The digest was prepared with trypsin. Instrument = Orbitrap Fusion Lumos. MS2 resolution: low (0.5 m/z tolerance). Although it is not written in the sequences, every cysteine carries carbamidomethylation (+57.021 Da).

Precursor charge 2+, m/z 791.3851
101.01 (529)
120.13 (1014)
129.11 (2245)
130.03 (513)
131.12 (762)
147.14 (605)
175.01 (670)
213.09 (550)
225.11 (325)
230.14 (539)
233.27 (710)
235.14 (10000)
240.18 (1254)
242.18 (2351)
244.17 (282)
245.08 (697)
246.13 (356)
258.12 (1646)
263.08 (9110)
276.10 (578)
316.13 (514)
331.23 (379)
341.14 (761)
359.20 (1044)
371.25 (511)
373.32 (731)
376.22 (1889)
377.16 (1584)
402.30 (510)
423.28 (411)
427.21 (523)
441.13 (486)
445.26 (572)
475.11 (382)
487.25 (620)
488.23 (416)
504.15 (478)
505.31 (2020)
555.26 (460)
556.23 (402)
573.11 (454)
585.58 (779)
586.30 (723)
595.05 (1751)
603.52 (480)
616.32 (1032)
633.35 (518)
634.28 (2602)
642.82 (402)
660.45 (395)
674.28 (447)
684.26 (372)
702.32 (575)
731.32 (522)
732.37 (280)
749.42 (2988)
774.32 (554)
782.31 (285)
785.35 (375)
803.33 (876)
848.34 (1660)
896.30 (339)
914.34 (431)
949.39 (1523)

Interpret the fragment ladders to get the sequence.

Neutral mass 1580.756 Da (precursor m/z 791.3851, 2+).

From a start of water plus a proton (19.018), the y ions read from the C-terminal end:
y1 147.14: +128.12 = K/Q
y2 276.10: +128.96 = E
y4 505.31: +229.21 = possibly D + N, or K/Q + T
y5 634.28: +128.97 = E
y6 749.42: +115.14 = D
y7 848.34: +98.92 = V
y8 949.39: +101.05 = T
From the last y ion to the whole peptide (MH+): 632.37 = an unread stretch

b-ion series, N-terminus onward, starting at 1.007 (a proton):
b2 263.08: +262.07 = possibly D + F, or D + M(+15.99), or M + M, or V + Y
b3 376.22: +113.14 = L/I
b4 504.15: +127.93 = K/Q
b5 633.35: +129.20 = E

Putting the steps together: <gap 262.07>L(K/Q)ETVDE<gap 229.21>E(K/Q). This is not a full sequence. Each L may be isoleucine.

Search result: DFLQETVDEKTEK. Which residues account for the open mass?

Gap 262.07 -> DF (262.095)
Gap 229.21 -> KT (229.143)
Its calculated mass is 1580.757 Da, and the precursor gives 1580.756.

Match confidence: confident
Peak annotations: 120.13 Imm-F; 129.11 y1-H2O+; 147.14 y1+; 235.14 a2+; 245.08 b2-H2O+; 258.12 y2-H2O+; 263.08 b2+; 276.10 y2+; 359.20 y3-H2O+; 376.22 b3+; 504.15 b4+; 505.31 y4+; 616.32 b5-NH3+ or y5-H2O+; 633.35 b5+; 634.28 y5+; 731.32 y6-H2O+; 749.42 y6+; 848.34 y7+; 949.39 y8+